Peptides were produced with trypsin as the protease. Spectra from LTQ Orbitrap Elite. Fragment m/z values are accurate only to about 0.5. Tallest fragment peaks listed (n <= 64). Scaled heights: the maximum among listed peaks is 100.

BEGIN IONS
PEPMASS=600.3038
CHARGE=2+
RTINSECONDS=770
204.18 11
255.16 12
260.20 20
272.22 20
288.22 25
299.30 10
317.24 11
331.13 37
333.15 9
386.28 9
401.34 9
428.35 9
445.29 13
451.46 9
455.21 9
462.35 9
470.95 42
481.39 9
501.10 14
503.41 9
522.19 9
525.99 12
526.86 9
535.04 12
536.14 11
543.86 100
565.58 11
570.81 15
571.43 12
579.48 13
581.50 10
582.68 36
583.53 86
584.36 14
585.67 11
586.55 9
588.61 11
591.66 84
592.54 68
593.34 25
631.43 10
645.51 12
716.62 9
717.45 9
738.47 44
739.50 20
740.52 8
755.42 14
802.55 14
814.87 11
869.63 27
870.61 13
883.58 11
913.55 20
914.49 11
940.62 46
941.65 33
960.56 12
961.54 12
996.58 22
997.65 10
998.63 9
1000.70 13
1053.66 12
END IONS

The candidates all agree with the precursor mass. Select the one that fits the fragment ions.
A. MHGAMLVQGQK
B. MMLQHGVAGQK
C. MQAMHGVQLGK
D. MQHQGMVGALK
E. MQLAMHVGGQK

C
The b and y ions that match come to 4 for A, 3 for B, 18 for C, 9 for D and 6 for E.

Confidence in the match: 0.99
Annotation: 204.18 y_2, 317.24 y_3, 738.47 y_7, 869.63 y_8, 940.62 y_9, 470.95 y_9++, 535.04 y_10++, 260.20 b_2, 331.13 b_3, 462.35 b_4, 755.42 b_7, 883.58 b_8, 996.58 b_9, 1053.66 b_10, 299.30 y_3-H2O, 428.35 y_4-NH3, 445.29 b_4-NH3 or y_4, 591.66 p-H2O++, 739.50 y_7 13C, 870.61 y_8 13C, 941.65 y_9 13C, 997.65 b_9 13C